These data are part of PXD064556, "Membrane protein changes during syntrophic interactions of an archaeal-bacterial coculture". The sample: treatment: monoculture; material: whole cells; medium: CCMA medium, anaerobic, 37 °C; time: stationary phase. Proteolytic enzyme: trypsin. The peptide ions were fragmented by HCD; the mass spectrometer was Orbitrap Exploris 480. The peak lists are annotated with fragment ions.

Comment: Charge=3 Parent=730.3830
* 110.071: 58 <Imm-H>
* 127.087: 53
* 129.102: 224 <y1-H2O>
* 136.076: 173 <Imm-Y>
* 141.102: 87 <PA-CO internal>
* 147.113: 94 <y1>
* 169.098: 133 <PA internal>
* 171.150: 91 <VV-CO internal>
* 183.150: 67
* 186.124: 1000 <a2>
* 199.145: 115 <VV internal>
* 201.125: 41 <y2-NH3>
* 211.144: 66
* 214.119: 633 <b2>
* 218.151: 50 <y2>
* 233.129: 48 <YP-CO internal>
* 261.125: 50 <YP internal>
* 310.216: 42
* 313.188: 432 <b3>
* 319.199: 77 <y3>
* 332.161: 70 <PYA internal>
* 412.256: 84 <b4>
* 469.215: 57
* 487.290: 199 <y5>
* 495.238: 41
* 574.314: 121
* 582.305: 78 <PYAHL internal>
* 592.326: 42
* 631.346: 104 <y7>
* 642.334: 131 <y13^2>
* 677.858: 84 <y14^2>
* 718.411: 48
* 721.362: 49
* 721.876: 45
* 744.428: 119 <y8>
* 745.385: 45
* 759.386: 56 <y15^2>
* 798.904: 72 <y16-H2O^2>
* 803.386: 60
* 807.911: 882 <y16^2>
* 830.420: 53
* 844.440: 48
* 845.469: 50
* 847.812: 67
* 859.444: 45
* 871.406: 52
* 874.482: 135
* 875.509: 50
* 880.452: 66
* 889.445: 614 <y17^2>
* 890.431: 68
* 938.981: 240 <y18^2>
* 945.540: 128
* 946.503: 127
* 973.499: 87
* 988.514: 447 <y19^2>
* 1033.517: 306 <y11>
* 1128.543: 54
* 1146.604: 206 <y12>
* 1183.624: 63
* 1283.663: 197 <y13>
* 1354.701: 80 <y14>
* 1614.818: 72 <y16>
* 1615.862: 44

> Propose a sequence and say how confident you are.
NVVVYPYAHLSSDLGSPATAK (high)

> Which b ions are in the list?
b2, b3 and b4.

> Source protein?
Threonine--tRNA ligase (thrS, Q6M057, Methanococcus maripaludis), residues 72 to 92.

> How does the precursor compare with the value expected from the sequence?
That is an error of +4.9 ppm, since the calculated m/z is 730.3794.